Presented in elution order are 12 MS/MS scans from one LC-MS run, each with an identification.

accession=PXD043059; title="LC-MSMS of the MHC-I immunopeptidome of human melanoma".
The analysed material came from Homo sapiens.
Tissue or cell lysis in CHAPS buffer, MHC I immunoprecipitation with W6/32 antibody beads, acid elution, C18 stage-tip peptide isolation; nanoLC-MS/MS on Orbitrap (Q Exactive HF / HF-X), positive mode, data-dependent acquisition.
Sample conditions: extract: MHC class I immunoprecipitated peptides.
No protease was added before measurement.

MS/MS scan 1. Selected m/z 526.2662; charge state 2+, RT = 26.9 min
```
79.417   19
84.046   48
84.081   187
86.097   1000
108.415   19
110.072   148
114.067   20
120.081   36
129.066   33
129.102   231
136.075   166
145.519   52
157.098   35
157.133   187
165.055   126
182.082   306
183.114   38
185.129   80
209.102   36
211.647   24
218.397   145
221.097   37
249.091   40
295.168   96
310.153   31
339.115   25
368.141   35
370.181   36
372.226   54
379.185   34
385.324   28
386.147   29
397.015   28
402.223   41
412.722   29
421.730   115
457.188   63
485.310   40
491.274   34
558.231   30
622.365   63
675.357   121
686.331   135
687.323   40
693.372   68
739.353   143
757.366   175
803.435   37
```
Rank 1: M(ox)THATKAIY (high)
Formula: C46H74N12O14S | Organism: Homo sapiens | Neutral mass: 1050.518 Da | Stretches of unproven order: M1-T2
Assignments:
84.081  K-NH3 immonium
86.097  L/I immonium
110.072  H immonium
136.075  Y immonium
157.133  internal AI-CO
182.082  y1+
185.129  internal AI
209.102  internal HA
221.097  a2+
249.091  b2+
295.168  y2+
310.153  internal THA
368.141  b3-H2O+
370.181  b7-H2O++
372.226  internal ATKA
379.185  b7++
386.147  b3+
402.223  y7++
457.188  b4+
558.231  b5+
686.331  b6+
693.372  b7-CH4SO+
739.353  b7-H2O+
757.366  b7+
803.435  y7+

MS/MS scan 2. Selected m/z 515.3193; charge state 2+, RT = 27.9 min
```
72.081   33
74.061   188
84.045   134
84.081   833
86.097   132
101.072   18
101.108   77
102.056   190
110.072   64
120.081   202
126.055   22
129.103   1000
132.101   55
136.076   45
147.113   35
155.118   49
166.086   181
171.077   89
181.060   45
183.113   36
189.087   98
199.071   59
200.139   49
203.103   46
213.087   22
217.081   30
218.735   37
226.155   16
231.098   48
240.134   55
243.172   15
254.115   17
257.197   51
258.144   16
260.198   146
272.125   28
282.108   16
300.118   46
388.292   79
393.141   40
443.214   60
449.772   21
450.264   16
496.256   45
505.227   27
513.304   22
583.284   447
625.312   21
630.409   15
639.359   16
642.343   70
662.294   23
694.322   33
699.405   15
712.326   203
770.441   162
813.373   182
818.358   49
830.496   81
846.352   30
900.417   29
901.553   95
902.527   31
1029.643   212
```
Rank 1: KAAELEKKL (high)
Formula: C46H84N12O14 | Organism: Homo sapiens | Neutral mass: 1028.624 Da | Stretches of unproven order: K1-A2, A3-E4
Assignments:
84.045  E-H2O immonium
84.081  K-NH3 immonium
86.097  L/I immonium
101.108  a1+
102.056  E immonium
132.101  y1+
183.113  b2-NH3+
200.139  b2+
243.172  y2-NH3+
260.198  y2+
388.292  y3+
449.772  b8++
513.304  b5+
625.312  b6-NH3+
630.409  y5+
642.343  b6+
770.441  b7+
830.496  y7+

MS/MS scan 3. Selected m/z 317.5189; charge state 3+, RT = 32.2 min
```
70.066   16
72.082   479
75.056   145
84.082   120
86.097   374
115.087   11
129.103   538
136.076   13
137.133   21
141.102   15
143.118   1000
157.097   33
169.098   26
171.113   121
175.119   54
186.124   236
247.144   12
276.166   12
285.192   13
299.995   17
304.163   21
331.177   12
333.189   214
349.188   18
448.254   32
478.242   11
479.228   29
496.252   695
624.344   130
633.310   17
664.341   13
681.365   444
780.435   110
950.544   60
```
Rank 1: GIVGKYGTR (high)
Formula: C42H71N13O12 | Organism: Homo sapiens | Neutral mass: 949.535 Da | Stretches of unproven order: G1-I2
Assignments:
72.082  V immonium
84.082  K-NH3 immonium
86.097  L/I immonium
129.103  internal VG-CO
136.076  Y immonium
143.118  a2+
157.097  internal VG
171.113  b2+
175.119  y1+
186.124  internal GK
276.166  y2+
285.192  internal VGK
304.163  y5-NH3++
333.189  y3+
349.188  internal GKY
448.254  internal VGKY
478.242  y4-H2O+
479.228  y4-NH3+
496.252  y4+
624.344  y5+
664.341  y6-NH3+
681.365  y6+
780.435  y7+
950.544  p+

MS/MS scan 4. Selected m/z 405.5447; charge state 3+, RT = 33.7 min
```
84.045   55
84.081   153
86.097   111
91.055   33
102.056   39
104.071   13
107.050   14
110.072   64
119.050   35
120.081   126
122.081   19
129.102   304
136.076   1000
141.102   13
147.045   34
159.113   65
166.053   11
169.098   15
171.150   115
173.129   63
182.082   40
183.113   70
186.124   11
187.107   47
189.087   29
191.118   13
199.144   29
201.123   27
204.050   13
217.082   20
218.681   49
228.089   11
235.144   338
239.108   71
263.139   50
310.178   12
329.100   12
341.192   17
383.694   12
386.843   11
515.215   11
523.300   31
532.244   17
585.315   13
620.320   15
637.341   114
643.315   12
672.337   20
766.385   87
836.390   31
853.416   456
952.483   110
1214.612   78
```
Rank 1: YVVSENGRKY (high)
Formula: C54H83N15O17 | Organism: Homo sapiens | Neutral mass: 1213.612 Da | Stretches of unproven order: Y1-V2, G7-R8
Assignments:
84.045  E-H2O immonium
84.081  K-NH3 immonium
102.056  E immonium
136.076  Y immonium
159.113  internal VS-CO
169.098  internal VS-H2O
171.150  internal VV-CO
182.082  y1+
187.107  internal VS
189.087  internal SE-CO
199.144  internal VV
217.082  internal SE
235.144  a2+
263.139  b2+
310.178  y2+
383.694  y6++
523.300  y4+
620.320  y5-NH3+
637.341  y5+
766.385  y6+
836.390  y7-NH3+
853.416  y7+
952.483  y8+
1214.612  p+

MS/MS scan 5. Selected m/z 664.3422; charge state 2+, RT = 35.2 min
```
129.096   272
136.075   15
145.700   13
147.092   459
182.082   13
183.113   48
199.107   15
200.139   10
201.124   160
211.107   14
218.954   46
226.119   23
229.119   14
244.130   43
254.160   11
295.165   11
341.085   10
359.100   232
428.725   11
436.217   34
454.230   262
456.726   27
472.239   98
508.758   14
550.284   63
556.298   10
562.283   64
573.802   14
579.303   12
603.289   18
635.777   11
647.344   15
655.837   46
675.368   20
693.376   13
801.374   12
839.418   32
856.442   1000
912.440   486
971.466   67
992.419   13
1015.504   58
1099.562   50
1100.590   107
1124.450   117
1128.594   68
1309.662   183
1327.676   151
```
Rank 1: EVKDPRHGNLY (high)
Formula: C58H90N18O18 | Organism: Homo sapiens | Neutral mass: 1326.670 Da | Stretches of unproven order: E1-V2, P5-R6, H7-N9
Assignments:
136.075  Y immonium
182.082  y1+
201.124  a2+
211.107  b2-H2O+
229.119  b2+
244.130  internal KD
254.160  internal PR
295.165  y2+
428.725  y7++
454.230  b4-H2O+
472.239  b4+
550.284  y9++
562.283  internal PRHGN
573.802  b10++
603.289  y5+
675.368  internal PRHGNL
839.418  y7-NH3+
856.442  y7+
971.466  y8+
1015.504  b9-H2O+
1099.562  y9+
1128.594  b10-H2O+
1327.676  p+

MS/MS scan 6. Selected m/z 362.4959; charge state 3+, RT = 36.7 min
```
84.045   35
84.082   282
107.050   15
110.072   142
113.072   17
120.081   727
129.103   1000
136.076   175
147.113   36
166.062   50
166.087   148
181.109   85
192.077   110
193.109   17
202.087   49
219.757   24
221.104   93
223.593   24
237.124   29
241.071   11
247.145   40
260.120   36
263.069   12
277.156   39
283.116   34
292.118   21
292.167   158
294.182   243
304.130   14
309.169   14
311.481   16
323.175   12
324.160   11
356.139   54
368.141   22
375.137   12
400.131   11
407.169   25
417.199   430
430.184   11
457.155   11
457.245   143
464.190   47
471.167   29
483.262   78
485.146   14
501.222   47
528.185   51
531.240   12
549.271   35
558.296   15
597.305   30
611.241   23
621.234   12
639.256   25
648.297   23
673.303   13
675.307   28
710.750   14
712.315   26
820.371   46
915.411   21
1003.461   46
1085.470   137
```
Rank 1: AHM(ox)DGTYKF (high)
Formula: C48H68N12O15S | Organism: Homo sapiens | Neutral mass: 1084.466 Da | Stretches of unproven order: A1-M3
Assignments:
84.082  K-NH3 immonium
110.072  H immonium
120.081  F immonium
136.076  Y immonium
166.087  y1+
181.109  a2+
277.156  y2-NH3+
294.182  y2+
356.139  b3+
400.131  internal HM(ox)D
407.169  b4-CH4SO+
430.184  y7-H2O++
457.245  y3+
464.190  b5-CH4SO+
471.167  b4+
528.185  b5+
558.296  y4+
597.305  y5-H2O+
1085.470  p+

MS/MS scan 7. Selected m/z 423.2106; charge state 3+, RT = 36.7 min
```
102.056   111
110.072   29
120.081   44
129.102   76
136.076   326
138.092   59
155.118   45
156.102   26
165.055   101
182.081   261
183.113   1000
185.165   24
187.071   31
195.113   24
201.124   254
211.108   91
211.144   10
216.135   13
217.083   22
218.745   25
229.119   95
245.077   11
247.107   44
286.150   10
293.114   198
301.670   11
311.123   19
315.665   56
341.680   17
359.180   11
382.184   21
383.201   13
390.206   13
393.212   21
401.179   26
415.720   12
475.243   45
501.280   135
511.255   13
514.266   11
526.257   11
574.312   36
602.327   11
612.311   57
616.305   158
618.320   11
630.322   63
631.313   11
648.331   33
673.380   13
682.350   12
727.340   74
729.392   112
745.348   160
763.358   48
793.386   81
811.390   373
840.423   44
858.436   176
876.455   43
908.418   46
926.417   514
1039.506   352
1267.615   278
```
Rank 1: EVLDERSKEY (high)
Formula: C54H86N14O21 | Organism: Homo sapiens | Neutral mass: 1266.610 Da | Stretches of unproven order: E1-V2, S7-K8
Assignments:
102.056  a1+
136.076  Y immonium
182.081  y1+
201.124  a2+
211.108  b2-H2O+
216.135  internal SK
217.083  internal DE-CO
229.119  b2+
245.077  internal DE
286.150  internal ER
293.114  y2-H2O+
311.123  y2+
341.680  y5++
401.179  internal DER
501.280  internal ERSK
511.255  y8-H2O++
514.266  internal LDER
526.257  y4+
682.350  y5+
793.386  y6-H2O+
811.390  y6+
908.418  y7-H2O+
926.417  y7+
1039.506  y8+
1267.615  p+

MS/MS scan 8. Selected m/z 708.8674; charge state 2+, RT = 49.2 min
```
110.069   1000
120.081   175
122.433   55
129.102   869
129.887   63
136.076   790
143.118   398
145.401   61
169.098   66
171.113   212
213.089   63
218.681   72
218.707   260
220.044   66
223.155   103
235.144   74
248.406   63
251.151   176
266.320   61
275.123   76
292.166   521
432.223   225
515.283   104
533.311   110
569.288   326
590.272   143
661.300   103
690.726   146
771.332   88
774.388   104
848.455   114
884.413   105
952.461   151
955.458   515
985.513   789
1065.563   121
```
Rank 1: AVYKALSDHHIY (high)
Formula: C66H97N17O18 | Organism: Homo sapiens | Neutral mass: 1415.720 Da | Stretches of unproven order: A1-V2, Y3-K4, S7-D8, H10-Y12
Assignments:
110.069  H immonium
136.076  Y immonium
143.118  a2+
171.113  b2+
223.155  internal HI-CO
251.151  internal HI
275.123  internal HH
292.166  internal YK
432.223  y3+
533.311  b5+
569.288  y4+
771.332  y6+
848.455  b8+
884.413  y7+
955.458  y8+
985.513  b9+
1065.563  y9-H2O+

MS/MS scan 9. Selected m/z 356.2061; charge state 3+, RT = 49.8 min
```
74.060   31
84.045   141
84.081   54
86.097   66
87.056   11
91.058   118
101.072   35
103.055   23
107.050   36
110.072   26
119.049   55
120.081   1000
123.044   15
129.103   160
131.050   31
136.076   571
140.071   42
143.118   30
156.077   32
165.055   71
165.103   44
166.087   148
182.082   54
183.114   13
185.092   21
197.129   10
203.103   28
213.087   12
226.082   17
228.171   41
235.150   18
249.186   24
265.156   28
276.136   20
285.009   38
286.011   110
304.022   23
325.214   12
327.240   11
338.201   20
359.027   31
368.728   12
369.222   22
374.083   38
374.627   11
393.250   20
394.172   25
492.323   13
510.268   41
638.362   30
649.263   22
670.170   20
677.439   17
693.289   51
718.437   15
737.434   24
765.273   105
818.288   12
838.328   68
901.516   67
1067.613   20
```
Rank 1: FQNGKVKVF (high)
Formula: C51H79N13O12 | Organism: Homo sapiens | Neutral mass: 1065.596 Da | Stretches of unproven order: F1-Q2, G4-K5
Assignments:
84.045  Q-NH3 immonium
84.081  K-NH3 immonium
87.056  N immonium
101.072  Q immonium
120.081  F immonium
166.087  y1+
197.129  y3++
265.156  y2+
276.136  b2+
327.240  internal VKV
393.250  y3+
492.323  y4+
677.439  y6+
901.516  b8+

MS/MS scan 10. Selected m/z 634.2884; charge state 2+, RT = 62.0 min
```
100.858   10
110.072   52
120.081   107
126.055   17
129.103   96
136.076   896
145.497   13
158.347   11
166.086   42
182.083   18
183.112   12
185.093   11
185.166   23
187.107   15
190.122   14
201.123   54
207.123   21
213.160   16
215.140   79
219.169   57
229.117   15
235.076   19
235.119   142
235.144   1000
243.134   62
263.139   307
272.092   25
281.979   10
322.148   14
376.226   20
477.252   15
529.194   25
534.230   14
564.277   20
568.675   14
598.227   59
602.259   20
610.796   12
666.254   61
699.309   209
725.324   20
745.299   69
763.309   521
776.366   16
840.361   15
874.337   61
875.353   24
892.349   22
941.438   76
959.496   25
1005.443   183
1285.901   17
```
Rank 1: YVIEPHSM(ox)EF (high)
Formula: C58H82N12O18S | Organism: Homo sapiens | Neutral mass: 1266.562 Da | Stretches of unproven order: Y1-V2, S7-E9
Assignments:
110.072  H immonium
120.081  F immonium
136.076  Y immonium
166.086  y1+
185.166  internal VI-CO
207.123  internal PH-CO
213.160  internal VI
215.140  internal IE-CO
235.076  internal SM(ox)
235.119  internal PH
235.144  a2+
243.134  internal IE
263.139  b2+
376.226  b3+
529.194  y4+
598.227  internal PHSM(ox)E
602.259  y5-CH4SO+
666.254  y5+
699.309  y6-CH4SO+
745.299  y6-H2O+
763.309  y6+
874.337  y7-H2O+
892.349  y7+
941.438  y8-CH4SO+
1005.443  y8+

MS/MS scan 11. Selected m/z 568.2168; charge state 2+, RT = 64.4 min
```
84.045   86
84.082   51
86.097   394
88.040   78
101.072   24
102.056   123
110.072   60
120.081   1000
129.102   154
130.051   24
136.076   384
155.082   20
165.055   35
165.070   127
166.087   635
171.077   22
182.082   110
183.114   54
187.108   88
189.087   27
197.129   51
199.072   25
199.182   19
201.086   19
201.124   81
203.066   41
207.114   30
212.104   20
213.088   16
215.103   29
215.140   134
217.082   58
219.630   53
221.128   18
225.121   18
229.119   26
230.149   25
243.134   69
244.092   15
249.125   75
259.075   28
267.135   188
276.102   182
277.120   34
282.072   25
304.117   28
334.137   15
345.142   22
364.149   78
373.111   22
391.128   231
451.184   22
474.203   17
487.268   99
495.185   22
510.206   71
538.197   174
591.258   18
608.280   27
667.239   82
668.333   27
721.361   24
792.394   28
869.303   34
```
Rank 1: M(ox)QDFESDTF (high)
Formula: C48H66N10O20S | Neutral mass: 1134.419 Da | Stretches of unproven order: M1-Q2, S6-D7
Assignments:
84.045  E-H2O immonium
88.040  D immonium
101.072  Q immonium
102.056  E immonium
120.081  F immonium
166.087  y1+
189.087  internal ES-CO
199.072  internal ES-H2O
203.066  internal SD
212.104  b2-CH4SO+
217.082  internal ES
244.092  internal QD
249.125  y2-H2O+
259.075  b2-NH3+
267.135  y2+
276.102  b2+
277.120  internal FE
364.149  y3-H2O+
391.128  b3+
451.184  y4-H2O+
510.206  a4+
538.197  b4+
667.239  b5+
869.303  b7+

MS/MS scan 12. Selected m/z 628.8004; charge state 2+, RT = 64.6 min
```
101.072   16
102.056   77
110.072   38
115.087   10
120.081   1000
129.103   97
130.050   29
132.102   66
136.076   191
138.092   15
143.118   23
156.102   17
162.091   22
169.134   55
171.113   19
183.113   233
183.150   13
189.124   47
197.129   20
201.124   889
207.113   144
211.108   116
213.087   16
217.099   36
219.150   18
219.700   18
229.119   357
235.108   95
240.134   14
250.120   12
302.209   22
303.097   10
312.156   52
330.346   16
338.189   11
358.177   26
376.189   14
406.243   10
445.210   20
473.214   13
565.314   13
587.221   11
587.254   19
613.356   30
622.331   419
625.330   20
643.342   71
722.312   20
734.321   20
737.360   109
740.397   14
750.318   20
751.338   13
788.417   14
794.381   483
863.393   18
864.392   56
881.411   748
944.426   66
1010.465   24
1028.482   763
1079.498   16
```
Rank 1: EVFSGDGRNYL (high)
Formula: C55H81N15O19 | Organism: Homo sapiens | Neutral mass: 1255.586 Da | Stretches of unproven order: E1-V2, R8-Y10
Assignments:
102.056  a1+
120.081  F immonium
132.102  y1+
136.076  Y immonium
201.124  a2+
207.113  internal FS-CO
211.108  b2-H2O+
217.099  internal FS-H2O
229.119  b2+
235.108  internal FS
358.177  b3-H2O+
376.189  b3+
445.210  b4-H2O+
565.314  y4+
622.331  y5+
737.360  y6+
794.381  y7+
864.392  y8-NH3+
881.411  y8+
944.426  b9-H2O+
1010.465  y9-H2O+
1028.482  y9+